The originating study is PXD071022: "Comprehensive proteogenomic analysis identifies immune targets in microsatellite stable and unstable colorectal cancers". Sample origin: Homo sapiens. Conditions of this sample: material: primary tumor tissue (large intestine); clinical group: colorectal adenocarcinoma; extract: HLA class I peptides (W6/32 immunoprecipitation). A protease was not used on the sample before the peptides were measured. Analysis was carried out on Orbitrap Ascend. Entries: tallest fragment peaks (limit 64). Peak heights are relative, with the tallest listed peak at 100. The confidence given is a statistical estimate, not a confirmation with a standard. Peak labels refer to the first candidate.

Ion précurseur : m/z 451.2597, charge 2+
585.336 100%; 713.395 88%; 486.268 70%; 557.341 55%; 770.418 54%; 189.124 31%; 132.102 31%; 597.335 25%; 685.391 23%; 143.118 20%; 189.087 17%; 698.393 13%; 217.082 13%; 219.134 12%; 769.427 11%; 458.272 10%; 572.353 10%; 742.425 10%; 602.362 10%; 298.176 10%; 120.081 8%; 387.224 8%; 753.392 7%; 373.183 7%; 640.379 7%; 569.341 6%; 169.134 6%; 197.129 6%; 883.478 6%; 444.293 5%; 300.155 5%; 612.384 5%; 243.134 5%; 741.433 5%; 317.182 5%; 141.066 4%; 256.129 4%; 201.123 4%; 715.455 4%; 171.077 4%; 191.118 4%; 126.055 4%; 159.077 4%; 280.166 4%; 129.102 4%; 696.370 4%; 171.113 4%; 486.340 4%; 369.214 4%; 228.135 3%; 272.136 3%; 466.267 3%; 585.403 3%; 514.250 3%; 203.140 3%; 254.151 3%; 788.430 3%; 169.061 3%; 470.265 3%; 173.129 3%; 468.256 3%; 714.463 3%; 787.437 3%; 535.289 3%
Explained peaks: y1 = 132.102; y2 = 189.124; y3 = 317.182; b2 = 272.136; b3 = 373.183; b4 = 486.268; b5 = 585.336; b6 = 713.395; b7 = 770.418; y2-H2O = 171.113; y3-NH3 = 300.155; b4-H2O = 468.256; b6-NH3 = 696.370; b7-NH3 = 753.392; a4 = 458.272; a5 = 557.341; a7 = 742.425; internal-DT-CO = 189.087; internal-DT = 217.082; internal-VQ = 228.135
Rank 1: RDTLVQGL, almost certain
Mods: none
Molecular formula: C38H68N12O13
Calculated mass: 900.5029 Da
Intensity explained: 65%
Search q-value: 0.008
Protein: eIF5-mimic protein 1 (BZW2, Q9Y6E2)
Neutral mass: 900.505 Da
Order taken from the database: R1-D2